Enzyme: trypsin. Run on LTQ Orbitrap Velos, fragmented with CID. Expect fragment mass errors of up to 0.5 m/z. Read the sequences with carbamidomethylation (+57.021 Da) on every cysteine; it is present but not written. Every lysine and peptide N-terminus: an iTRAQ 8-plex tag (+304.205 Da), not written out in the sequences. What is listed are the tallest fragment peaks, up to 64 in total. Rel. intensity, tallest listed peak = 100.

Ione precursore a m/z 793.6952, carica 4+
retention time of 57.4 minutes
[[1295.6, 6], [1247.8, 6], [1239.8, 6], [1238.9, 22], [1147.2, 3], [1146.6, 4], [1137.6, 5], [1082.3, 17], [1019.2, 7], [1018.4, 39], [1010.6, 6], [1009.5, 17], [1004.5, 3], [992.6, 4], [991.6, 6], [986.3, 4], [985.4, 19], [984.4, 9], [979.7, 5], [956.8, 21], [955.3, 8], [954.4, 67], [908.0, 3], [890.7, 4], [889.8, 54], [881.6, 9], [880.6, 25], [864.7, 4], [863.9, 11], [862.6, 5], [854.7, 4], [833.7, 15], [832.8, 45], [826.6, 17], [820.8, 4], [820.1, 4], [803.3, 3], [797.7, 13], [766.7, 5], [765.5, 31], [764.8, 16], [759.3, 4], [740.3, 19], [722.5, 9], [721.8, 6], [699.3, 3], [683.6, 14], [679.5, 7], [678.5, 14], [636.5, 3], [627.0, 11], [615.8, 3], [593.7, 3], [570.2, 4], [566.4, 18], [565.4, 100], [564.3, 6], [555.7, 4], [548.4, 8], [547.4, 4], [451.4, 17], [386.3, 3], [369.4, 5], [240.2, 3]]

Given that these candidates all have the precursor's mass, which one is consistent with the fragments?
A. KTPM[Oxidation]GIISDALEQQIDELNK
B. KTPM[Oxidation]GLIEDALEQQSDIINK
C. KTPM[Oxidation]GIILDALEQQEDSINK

Chosen: C (KTPM[Oxidation]GIILDALEQQEDSINK). Matches among the b and y ions: 11 for A, 9 for B and 20 for C.

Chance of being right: 99%
Interpreted peaks: 369.4: b1²⁺, 451.4: y1, 547.4: y2-H2O, 548.4: y2-NH3, 565.4: y2, 566.4: y2 isotope, 627.0: b6²⁺, 678.5: y3, 679.5: y3 isotope, 683.6: b7²⁺, 740.3: b8²⁺, 765.5: y4, 766.7: y4 isotope, 797.7: b9²⁺, 832.8: b10²⁺, 862.6: y5-H2O, 880.6: y5, 881.6: y5 isotope, 889.8: b11²⁺, 954.4: b12²⁺, 991.6: y6-H2O, 1009.5: y6, 1010.6: y6 isotope, 1018.4: b13²⁺, 1082.3: b14²⁺, 1137.6: y7, 1238.9: b17-H2O²⁺